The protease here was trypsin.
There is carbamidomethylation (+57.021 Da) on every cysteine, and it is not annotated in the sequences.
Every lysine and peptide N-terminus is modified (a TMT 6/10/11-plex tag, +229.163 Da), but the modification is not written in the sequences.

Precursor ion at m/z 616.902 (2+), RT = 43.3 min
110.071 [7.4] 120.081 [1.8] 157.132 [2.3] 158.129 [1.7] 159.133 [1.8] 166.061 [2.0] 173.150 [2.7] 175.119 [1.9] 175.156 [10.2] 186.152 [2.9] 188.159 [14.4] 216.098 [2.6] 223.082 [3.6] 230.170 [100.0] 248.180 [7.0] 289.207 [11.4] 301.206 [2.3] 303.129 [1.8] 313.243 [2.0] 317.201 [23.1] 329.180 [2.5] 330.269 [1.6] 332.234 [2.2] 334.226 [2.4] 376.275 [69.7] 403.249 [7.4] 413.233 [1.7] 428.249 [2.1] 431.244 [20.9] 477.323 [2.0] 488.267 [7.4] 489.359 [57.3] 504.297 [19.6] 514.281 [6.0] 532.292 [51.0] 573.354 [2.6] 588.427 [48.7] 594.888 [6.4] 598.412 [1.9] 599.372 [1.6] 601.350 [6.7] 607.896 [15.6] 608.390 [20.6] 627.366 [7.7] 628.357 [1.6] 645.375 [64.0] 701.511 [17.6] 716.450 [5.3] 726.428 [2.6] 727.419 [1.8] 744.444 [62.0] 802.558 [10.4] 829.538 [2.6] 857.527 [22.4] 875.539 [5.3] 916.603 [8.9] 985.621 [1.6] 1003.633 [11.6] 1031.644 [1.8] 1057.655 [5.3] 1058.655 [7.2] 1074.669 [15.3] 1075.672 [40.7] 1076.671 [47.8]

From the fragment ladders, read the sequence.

A precursor at m/z 616.902 with charge 2+ means a neutral mass of 1231.789 Da.

Start at 19.018 (water plus a proton) and follow the y series from the C-terminus:
y1 376.275: +357.257 = K(+229.16)
y2 489.359: +113.084 = L/I
y3 588.427: +99.068 = V
y4 701.511: +113.084 = L/I
y5 802.558: +101.047 = T
y6 916.603: +114.045 = N
The whole peptide (MH+) lies 316.19 above the last y ion, matching S with the terminal +229.16

b fragments, read from the N-terminus, starting with one proton (1.007):
b1 317.201: +316.194 = S with the terminal +229.16
b2 431.244: +114.043 = N
b3 532.292: +101.048 = T
b4 645.375: +113.083 = L/I
b5 744.444: +99.069 = V
b6 857.527: +113.083 = L/I
Beyond the last b ion, up to the whole peptide (MH+, less water): 357.26 = K(+229.16)

The peptide in the match is SNTIVLK, at 1231.791 Da by calculation. The ladders do not distinguish L from I.

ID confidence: 0.99
Ions assigned:
216.098	int(NT)
230.170	cleaved tag
289.207	a1
317.201	b1
329.180	int(NTI)
376.275	y1
403.249	a2
413.233	b2-H2O
428.249	int(NTIV)
431.244	b2
489.359	y2
504.297	a3
514.281	b3-H2O
532.292	b3
588.427	y3
607.896	parent-H2O^2+
608.390	parent-NH3^2+
627.366	b4-H2O
645.375	b4
701.511	y4
716.450	a5
726.428	b5-H2O
727.419	b5-NH3
744.444	b5
802.558	y5
829.538	a6
857.527	b6
916.603	y6